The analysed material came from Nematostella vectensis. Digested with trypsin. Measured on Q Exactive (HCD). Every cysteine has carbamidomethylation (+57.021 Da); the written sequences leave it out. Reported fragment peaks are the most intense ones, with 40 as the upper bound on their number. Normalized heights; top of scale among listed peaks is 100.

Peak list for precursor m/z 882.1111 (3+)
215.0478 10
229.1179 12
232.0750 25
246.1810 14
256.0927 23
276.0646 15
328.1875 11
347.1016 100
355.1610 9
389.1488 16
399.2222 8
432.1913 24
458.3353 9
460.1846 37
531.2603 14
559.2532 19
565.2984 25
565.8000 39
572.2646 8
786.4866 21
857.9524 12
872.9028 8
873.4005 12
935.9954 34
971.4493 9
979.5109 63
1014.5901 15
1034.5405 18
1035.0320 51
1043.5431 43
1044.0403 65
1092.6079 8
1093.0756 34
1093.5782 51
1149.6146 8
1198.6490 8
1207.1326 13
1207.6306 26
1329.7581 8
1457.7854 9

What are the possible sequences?
ACDLVQSGVEQGASLDLDGRDIVVK
Confidence: 99%
Other candidates: -

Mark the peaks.
229.1179: int(DL); 232.0750: b2; 246.1810: y2; 276.0646: int(CD); 328.1875: int(DLV); 347.1016: b3; 389.1488: int(CDL); 432.1913: a4; 458.3353: y4; 460.1846: b4; 531.2603: a5; 559.2532: b5; 786.4866: y7; 857.9524: y16++; 935.9954: y18++; 979.5109: y19++; 1014.5901: y9; 1034.5405: y20-H2O++; 1035.0320: y20-NH3++; 1043.5431: y20++; 1044.0403: y20++ M+1; 1093.0756: y21++; 1093.5782: y21++ M+1; 1149.6146: y22++; 1207.1326: y23++; 1207.6306: y23++ M+1; 1457.7854: y14